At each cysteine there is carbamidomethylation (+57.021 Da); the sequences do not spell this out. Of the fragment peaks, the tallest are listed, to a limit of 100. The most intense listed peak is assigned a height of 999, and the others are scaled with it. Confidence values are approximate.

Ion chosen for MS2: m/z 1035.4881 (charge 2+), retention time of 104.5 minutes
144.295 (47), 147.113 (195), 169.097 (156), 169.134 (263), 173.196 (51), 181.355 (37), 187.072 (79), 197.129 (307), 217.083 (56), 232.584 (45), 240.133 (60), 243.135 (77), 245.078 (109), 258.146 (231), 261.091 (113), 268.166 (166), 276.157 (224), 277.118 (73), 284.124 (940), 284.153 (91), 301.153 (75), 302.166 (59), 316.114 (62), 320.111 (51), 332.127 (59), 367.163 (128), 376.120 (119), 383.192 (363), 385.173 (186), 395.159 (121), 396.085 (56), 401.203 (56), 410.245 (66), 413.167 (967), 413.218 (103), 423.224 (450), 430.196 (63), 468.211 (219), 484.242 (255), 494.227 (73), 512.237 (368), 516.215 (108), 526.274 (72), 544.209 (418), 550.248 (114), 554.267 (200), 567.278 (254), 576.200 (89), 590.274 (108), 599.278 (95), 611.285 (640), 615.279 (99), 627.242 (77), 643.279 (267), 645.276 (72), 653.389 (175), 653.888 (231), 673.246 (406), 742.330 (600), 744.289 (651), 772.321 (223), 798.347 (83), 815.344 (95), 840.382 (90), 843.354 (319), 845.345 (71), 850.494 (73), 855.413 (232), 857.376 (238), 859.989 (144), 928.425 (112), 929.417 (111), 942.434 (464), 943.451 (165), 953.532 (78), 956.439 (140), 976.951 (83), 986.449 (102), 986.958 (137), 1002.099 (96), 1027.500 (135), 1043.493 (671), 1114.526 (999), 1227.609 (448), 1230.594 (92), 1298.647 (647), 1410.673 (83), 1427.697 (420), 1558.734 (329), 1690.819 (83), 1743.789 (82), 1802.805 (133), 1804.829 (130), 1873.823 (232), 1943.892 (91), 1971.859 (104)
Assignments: y1 +K at 147.113, y2 +E at 276.157, y3 +F at 423.224, y4 +M at 554.267, y5 +G at 611.285, y6 +M at 742.330, y7 +L at 855.413, y8 +S at 942.434, y9 +T at 1043.493, y10 +A at 1114.526, y11 +L at 1227.609, y12 +A at 1298.647, y13 +E at 1427.697, y14 +M at 1558.734, y16 +DE at 1802.805, y17 +A at 1873.823, b2 +VP at 197.129, b3 +A at 268.166, b4 +D at 383.192, b5 +E at 512.237, b6 +M at 643.279, b7 +E at 772.321, b8 +A at 843.354, b9 +L at 956.439, y2-H2O at 258.146, y13-NH3 at 1410.673, y17-H2O++ at 928.425, y18-H2O++ at 976.951, b5-H2O at 494.227, a2 at 169.134, a5 at 484.242, a6 at 615.279, PA internal at 169.097, AD internal at 187.072, DE-CO internal at 217.083, DE internal at 245.078, EM internal at 261.091, FE internal at 277.118, PAD internal at 284.124, ADE internal at 316.114, MGM internal at 320.111, MEA internal at 332.127, DEM internal at 376.120, PADE internal at 413.167, PADEM internal at 544.209
Match: VPADEMEALATSLMGMFEK, probability 99%
Modifications: none | Theoretical neutral mass: 2068.9519 Da | Precursor error: +4.7 ppm | Cleavages seen: 17 of 18 | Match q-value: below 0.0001 | Precursor neutral mass: 2068.962 Da

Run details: The protease here was trypsin. The method of fragmentation was HCD.